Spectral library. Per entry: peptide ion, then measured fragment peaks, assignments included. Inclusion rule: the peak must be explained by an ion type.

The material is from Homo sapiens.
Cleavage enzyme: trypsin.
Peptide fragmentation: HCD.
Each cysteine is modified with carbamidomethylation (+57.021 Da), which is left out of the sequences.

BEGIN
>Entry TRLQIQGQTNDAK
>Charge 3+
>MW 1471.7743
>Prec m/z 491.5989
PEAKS
(129.102,9) (y1-H2O)
(130.086,4) (y1-NH3)
(147.113,8) (y1)
(186.087,5) (int. QG)
(201.122,2) (y2-NH3)
(218.150,16) (y2)
(241.128,6) (b2-NH3)
(242.150,9) (int. LQ)
(250.152,12) (b4++)
(258.156,8) (b2)
(306.694,5) (b5++)
(331.124,4) (int. TND)
(333.175,5) (y3)
(358.664,1) (y7-NH3++)
(362.212,1) (b6-NH3++)
(371.238,7) (b3)
(402.161,2) (int. TNDA)
(422.199,5) (y8-H2O++)
(447.218,10) (y4)
(471.302,7) (a4)
(482.273,2) (b4-NH3)
(499.298,100) (b4)
(530.257,2) (y5-H2O)
(548.267,27) (y5)
(584.388,27) (a5)
(595.355,4) (b5-NH3)
(612.382,44) (b5)
(658.316,1) (y6-H2O)
(659.302,9) (y6-NH3)
(676.324,6) (y6)
(712.444,1) (a6)
(715.335,7) (y7-H2O)
(716.320,7) (y7-NH3)
(733.346,69) (y7)
(740.438,10) (b6)
(797.461,4) (b7)
(843.397,3) (y8-H2O)
(844.381,21) (y8-NH3)
(861.404,8) (y8)
(925.519,1) (b8)
END
How sure: 99%

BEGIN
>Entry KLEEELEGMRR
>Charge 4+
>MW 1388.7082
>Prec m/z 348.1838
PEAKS
(101.108,4) (a1)
(102.055,80) (imm. E)
(104.053,6) (imm. M)
(112.087,11) (imm. R-NH3)
(158.093,3) (y1-NH3)
(169.061,4) (int. EG-H2O)
(175.119,29) (y1)
(187.071,3) (int. EG)
(215.139,15) (int. LE-CO)
(224.176,8) (b2-H2O)
(225.124,3) (int. LE-H2O)
(225.160,7) (b2-NH3)
(241.082,10) (int. EE-H2O)
(242.186,21) (b2)
(243.134,7) (int. LE)
(251.631,6) (y4-NH3++)
(259.093,4) (int. EE)
(260.145,66) (y4++)
(314.193,10) (y2-NH3)
(315.661,39) (y5-H2O++)
(324.666,100) (y5++)
(353.218,17) (b3-H2O)
(371.229,15) (b3)
(381.208,85) (y6++)
(436.724,34) (y7-H2O++)
(445.234,5) (y3-NH3)
(445.729,20) (y7++)
(472.277,4) (a4)
(474.213,5) (int. EGMR)
(482.261,8) (b4-H2O)
(500.272,13) (b4)
(501.243,4) (y8-H2O++)
(502.256,20) (y4-NH3)
(510.252,4) (y8++)
(519.283,5) (y4)
(611.304,5) (b5-H2O)
(629.315,9) (b5)
(631.299,11) (y5-NH3)
END
How sure: 99%